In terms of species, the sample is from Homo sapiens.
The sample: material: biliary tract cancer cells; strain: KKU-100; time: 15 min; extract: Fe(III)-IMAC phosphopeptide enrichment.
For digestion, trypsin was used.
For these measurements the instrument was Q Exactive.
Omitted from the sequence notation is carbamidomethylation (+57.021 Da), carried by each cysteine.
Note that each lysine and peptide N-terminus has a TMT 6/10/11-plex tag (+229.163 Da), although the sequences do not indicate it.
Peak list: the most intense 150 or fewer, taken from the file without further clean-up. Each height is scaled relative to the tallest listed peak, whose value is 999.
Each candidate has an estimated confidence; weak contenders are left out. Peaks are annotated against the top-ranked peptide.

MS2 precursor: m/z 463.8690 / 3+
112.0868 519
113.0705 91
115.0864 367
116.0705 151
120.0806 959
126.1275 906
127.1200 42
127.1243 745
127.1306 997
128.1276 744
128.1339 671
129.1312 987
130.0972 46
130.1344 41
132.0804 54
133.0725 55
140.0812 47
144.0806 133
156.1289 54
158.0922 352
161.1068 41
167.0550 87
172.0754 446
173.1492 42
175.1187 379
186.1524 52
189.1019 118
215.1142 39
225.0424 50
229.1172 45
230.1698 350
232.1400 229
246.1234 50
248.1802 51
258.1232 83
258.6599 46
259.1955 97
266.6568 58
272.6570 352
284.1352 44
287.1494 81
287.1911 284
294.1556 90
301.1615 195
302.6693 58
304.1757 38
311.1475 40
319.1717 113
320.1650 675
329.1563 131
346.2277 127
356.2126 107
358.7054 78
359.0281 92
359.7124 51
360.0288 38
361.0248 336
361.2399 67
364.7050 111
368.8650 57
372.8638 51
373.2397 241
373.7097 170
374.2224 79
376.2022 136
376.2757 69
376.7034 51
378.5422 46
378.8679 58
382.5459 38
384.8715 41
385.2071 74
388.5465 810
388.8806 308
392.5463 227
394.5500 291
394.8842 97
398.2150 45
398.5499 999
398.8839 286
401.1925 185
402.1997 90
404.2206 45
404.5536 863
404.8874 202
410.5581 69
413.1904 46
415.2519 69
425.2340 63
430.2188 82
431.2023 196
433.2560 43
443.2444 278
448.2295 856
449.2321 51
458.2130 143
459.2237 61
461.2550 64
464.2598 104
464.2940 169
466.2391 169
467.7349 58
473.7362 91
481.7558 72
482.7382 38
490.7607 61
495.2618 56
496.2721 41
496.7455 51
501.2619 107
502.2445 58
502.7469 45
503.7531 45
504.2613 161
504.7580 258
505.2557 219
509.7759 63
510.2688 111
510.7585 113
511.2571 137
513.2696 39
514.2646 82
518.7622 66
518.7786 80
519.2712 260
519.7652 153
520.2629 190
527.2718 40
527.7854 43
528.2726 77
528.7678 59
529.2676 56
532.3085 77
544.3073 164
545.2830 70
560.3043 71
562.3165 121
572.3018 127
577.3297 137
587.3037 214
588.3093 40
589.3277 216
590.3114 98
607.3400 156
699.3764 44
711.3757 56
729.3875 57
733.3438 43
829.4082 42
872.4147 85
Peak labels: y1 +R at 175.1187; y2 +G at 232.1400; b1 +G at 287.1911; b2 +S at 374.2224; y1-17 at 158.0922; y2-17 at 215.1142; y3-98 at 301.1615; y4-98 at 448.2295; y5-98(2+) at 302.6693; y6-98(2+) at 376.2022; b2-18 at 356.2126; b3-98 at 443.2444; b4-98 at 590.3114; b5-98(2+) at 373.7097; a1 at 259.1955; a2 at 346.2277; prec-98(3+) at 431.2023; immonium R-17 at 112.0868; immonium F at 120.0806; cleaved tag at 230.1698; reporter at 126.1275; reporter at 127.1200; reporter at 127.1243; reporter at 127.1306; reporter at 128.1276; reporter at 128.1339; reporter at 129.1312; reporter at 130.1344; y6-98(2+) M+1 at 376.7034; y4-98 M+1 at 449.2321
Top hit: GSS(ph)FRFS(ph)GR
How sure: high, 95%
Formula: C51[13C]4H87N16[15N]O21P2; Intensity explained: 41%; Bond coverage: 4 of 8; Protein match: FERM, ARHGEF and pleckstrin domain-containing protein 1 (FARP1, Q9Y4F1); Location: 334-342; Neutral mass: 1388.585 Da; Residues the ladder does not order: S3-S7